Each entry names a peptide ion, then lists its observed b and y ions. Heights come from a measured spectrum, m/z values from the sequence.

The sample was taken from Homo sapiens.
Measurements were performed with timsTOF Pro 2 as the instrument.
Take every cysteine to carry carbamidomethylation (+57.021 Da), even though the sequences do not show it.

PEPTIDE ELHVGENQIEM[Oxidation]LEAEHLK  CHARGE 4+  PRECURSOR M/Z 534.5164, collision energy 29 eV
380.1928 38 b3
397.2558 63 y3
454.2170 100 b8(2+)
526.2984 45 y4
536.2827 49 b5
558.2737 41 y9(2+)
597.3355 77 y5
665.3253 33 b6
726.3781 31 y6
779.3682 59 b7
805.3799 42 b14(2+)
839.4622 33 y7
907.4268 25 b8

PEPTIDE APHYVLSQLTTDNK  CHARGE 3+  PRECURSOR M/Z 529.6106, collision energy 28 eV
469.2194 25 b4
477.2303 28 y4
505.2769 100 b9(2+)
568.2878 53 b5
578.2780 46 y5
681.3719 39 b6
691.3621 73 y6
768.4039 31 b7
896.4625 47 b8

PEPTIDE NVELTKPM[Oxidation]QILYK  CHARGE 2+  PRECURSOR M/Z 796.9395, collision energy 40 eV
310.1761 92 y2
456.2453 100 b4
664.4028 38 y5
908.4910 62 y7
1036.5859 63 y8
1137.6337 52 y9
1283.7028 60 b11
1379.7603 54 y11

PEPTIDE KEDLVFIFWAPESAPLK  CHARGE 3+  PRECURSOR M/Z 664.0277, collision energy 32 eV
260.1969 19 y2
357.2496 40 y3
371.2107 29 y7(2+)
486.2558 37 b4
515.3188 14 y5
585.3243 23 b5
589.8159 19 b9(2+)
625.3344 41 b10(2+)
644.3614 20 y6
732.3926 18 b6
738.3821 19 b12(2+)
741.4141 54 y7
812.4512 100 y8
845.4767 17 b7
992.5452 34 b8
998.5306 18 y9
1145.5990 22 y10
1178.6245 14 b9
1249.6616 14 b10